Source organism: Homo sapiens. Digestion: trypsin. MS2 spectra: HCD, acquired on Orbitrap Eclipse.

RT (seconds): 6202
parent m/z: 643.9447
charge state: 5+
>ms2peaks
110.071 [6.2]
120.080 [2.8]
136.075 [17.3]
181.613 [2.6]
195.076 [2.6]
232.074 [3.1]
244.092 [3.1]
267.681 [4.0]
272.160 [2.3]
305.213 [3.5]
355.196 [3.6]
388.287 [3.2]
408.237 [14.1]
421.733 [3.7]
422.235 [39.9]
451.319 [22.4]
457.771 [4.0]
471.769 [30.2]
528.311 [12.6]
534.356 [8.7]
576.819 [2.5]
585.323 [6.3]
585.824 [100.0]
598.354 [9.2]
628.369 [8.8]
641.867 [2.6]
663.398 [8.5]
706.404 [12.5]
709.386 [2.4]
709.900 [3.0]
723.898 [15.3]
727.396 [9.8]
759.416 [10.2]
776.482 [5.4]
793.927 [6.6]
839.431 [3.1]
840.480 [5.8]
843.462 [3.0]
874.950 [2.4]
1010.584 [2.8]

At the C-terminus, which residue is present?
The residue is lysine (K).

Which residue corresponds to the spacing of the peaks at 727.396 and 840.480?
It works out to 113.084, which fits leucine or isoleucine (L/I) (residue mass 113.084).

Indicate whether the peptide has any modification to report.
Yes. To report: a TMTpro tag on the N-terminus, carbamidomethylation on C13, oxidation on M23 and a TMTpro tag on K24.

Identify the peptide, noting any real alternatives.
[TMTpro]-AATTGHVIDIYAC[Carbamidomethyl]ALDQTGLLEM[Oxidation]K[TMTpro]
Assignment confidence: 99%

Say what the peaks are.
| m/z | ion |
|---|---|
| 451.319 | y1+ |
| 598.354 | y2+ |
| 727.396 | y3+ |
| 840.480 | y4+ |
| 1010.584 | y6+ |
| 706.404 | b5+ |
| 843.462 | b6+ |
| 422.235 | b6++ |
| 471.769 | b7++ |
| 528.311 | b8++ |
| 585.824 | b9++ |
| 723.898 | b11++ |
| 759.416 | b12++ |
| 839.431 | b13++ |
| 874.950 | b14++ |
| 534.356 | y2-CH4SO+ |
| 663.398 | y3-CH4SO+ |
| 709.386 | y3-H2O+ |
| 355.196 | y3-H2O++ |
| 776.482 | y4-CH4SO+ |
| 576.819 | b9-H2O++ |
| 232.074 | int AC[Carbamidomethyl] |
| 244.092 | int DQ |
| 272.160 | int TGL |
| 110.071 | imm(H) |
| 136.075 | imm(Y) |
| 305.213 | intact tag |

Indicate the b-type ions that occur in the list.
b5, b6, b7, b8, b9, b11, b12, b13 and b14.

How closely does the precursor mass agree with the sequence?
By calculation the m/z is 643.9445, which means an error of +0.2 ppm.